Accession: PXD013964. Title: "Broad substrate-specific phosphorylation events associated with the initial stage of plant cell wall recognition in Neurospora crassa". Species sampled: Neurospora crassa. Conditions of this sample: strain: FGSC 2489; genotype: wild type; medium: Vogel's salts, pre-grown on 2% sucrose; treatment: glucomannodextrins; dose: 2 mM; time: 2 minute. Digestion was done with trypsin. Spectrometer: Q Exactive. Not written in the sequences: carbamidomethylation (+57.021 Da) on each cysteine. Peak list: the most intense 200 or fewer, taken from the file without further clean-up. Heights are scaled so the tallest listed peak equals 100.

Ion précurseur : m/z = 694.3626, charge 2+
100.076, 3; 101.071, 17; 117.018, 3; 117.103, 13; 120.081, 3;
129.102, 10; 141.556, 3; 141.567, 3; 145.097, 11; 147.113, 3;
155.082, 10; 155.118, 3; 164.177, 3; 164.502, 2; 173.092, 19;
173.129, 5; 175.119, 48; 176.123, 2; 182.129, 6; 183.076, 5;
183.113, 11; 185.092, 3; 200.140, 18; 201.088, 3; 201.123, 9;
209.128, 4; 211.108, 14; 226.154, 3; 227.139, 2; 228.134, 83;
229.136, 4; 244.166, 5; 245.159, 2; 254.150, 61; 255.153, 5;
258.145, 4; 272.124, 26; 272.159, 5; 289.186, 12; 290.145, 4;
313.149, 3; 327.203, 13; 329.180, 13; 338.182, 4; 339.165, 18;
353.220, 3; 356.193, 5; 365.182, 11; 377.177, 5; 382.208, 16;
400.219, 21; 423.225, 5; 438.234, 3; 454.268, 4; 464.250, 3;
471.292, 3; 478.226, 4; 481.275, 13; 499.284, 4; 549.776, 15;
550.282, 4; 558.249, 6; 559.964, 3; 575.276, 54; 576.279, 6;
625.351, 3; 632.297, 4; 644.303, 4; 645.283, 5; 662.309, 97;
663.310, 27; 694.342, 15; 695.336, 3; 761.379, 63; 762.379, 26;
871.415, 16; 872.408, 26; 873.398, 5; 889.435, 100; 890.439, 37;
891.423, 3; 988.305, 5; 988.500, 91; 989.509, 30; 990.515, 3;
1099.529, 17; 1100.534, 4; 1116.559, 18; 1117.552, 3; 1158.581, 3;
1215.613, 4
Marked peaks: 101.07 = Imm-Q; 145.10 = a2; 155.08 = b2-H2O; 173.09 = b2; 173.13 = internal TV-CO; 175.12 = y1; 176.12 = y1 iso1; 183.11 = internal TV-H2O; 185.09 = internal SP; 200.14 = internal VQ-CO; 201.12 = internal TV; 228.13 = internal VQ; 229.14 = internal VQ iso1; 244.17 = a3; 254.15 = b3-H2O; 255.15 = b3-H2O iso1; 272.16 = b3; 290.15 = y2; 327.20 = internal VQV; 329.18 = internal TVQ; 356.19 = internal QVQ; 377.18 = y3; 382.21 = b4-H2O; 400.22 = b4; 471.29 = a5; 478.23 = y4; 481.28 = b5-H2O; 499.28 = b5; 549.78 = y10-H2O 2+; 550.28 = y10-H2O 2+ iso1; 558.25 = y5-NH3; 575.28 = y5; 576.28 = y5 iso1; 644.30 = y6-H2O; 645.28 = y6-NH3; 662.31 = y6; 663.31 = y6 iso1; 761.38 = y7; 762.38 = y7 iso1; 871.42 = y8-H2O; 872.41 = y8-NH3; 889.44 = y8; 890.44 = y8 iso1; 988.50 = y9; 989.51 = y9 iso1; 990.52 = y9 iso2; 1099.53 = y10-NH3; 1100.53 = y10-NH3 iso1; 1116.56 = y10; 1215.61 = y11
Top hit: ATVQVQVSPTSDR
Conf.: very strong, 99%
Runners-up: none
Modified residues: none
Chemical formula: C57H98N18O22
Bonds covered: 11 of 12
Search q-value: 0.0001
Source protein: Aconitate hydratase, mitochondrial (tca-3, Q7S4W0)
Measured neutral mass: 1386.711 Da
Order not fixed by the main ion series: A1-T2